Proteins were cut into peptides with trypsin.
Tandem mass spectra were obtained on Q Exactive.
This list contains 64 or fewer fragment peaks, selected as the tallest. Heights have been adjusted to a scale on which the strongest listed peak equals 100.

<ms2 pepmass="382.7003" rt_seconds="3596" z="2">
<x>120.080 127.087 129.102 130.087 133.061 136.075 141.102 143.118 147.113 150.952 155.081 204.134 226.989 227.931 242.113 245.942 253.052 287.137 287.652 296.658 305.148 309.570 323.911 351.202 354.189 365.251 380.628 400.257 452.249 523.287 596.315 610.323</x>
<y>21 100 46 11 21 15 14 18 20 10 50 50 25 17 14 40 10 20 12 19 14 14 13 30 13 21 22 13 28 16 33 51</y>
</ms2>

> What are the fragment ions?
120.080	Imm-F
127.087	a2
129.102	y1-H2O
130.087	y1-NH3
147.113	y1
155.081	b2
204.134	y2
242.113	b3
296.658	y6-H2O(2+)
351.202	y3
354.189	y7(2+)
452.249	y4
523.287	y5
610.323	y6

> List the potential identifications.
* GPSATFGK, probability 99%